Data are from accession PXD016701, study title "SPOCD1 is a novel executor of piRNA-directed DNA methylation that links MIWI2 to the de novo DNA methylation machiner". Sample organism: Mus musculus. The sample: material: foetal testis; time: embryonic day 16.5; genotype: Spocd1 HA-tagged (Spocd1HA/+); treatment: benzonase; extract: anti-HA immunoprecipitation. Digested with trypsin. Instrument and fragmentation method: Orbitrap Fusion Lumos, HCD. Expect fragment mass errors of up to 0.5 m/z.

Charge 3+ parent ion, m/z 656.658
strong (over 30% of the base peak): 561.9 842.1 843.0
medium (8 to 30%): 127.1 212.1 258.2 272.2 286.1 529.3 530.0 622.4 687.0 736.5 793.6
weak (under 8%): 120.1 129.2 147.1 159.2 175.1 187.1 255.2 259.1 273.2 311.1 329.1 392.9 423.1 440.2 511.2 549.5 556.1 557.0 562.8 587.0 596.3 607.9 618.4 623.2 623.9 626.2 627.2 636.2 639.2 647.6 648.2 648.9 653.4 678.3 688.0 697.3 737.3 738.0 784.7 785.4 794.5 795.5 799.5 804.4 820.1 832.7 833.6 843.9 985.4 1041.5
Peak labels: 175.1 y1, 329.1 y3, 529.3 y10 2+, 587.0 y11 2+, 622.4 y12 2+, 687.0 y13 2+, 736.5 y14 2+, 793.6 y15 2+, 842.1 y16 2+, 561.9 y16 3+, 286.1 b2, 596.3 b5, 258.2 a2, 159.2 imm(W)
Sequence: VWPNVEADGSEPTRTPGR (secure, 99%)
PTMs: none; Elemental formula: C84H130N26O29; Intensity explained: 51%; Cleavages seen: 9 of 17; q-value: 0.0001; Source protein: Phosphatidylinositol 3-kinase catalytic subunit type 3 (Pik3c3, Q6PF93); Location: 145-162; Precursor neutral mass: 1966.952 Da